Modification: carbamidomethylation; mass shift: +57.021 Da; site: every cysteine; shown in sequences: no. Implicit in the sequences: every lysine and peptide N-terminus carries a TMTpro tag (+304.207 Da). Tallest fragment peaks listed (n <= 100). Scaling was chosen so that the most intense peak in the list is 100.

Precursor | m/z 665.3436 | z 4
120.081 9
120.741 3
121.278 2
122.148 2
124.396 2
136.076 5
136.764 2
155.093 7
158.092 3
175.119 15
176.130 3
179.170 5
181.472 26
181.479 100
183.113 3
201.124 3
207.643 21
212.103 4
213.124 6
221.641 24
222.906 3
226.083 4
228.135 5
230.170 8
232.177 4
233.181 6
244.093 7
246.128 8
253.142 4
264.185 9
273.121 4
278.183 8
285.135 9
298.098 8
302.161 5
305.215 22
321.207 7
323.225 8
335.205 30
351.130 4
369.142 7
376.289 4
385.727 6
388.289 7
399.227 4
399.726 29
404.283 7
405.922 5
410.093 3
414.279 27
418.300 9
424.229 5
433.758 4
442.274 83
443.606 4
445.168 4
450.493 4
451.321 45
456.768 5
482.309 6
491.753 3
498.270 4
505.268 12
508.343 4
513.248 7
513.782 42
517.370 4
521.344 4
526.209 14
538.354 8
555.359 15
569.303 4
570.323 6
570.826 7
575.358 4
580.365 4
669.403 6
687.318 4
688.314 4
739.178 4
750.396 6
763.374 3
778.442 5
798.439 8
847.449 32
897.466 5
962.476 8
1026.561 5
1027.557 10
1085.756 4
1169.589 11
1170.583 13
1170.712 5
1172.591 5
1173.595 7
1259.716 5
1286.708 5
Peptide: HLNEIDLFHCIDPN[-17.0265]DSK (confidence 70%)
Ions assigned: F immonium (120.081), b1++ (221.641), NE-H2O internal (226.083), LN internal (228.135), NE internal (244.093), b2++ (278.183), FH internal (285.135), HC internal (298.098), whole tag (305.215), b3++ (335.205), b4++ (399.726), a1 (414.279), y5++ (424.229), b1 (442.274), FHC internal (445.168), y1 (451.321), b6-NH3++ (505.268), DLFH internal (513.248), b6++ (513.782), HCID internal (526.209), y2 (538.354), b2 (555.359), b7++ (570.323), b7++ M+1 (570.826), b3 (669.403), y4 (750.396), b4 (798.439), y5 (847.449), y6 (962.476), b6 (1026.561), b8 (1286.708)

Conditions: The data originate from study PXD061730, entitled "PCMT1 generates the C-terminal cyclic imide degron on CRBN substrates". Species listed for the study: Homo sapiens and Mus musculus. Protein cleavage by trypsin. These are HCD spectra acquired on Orbitrap Eclipse.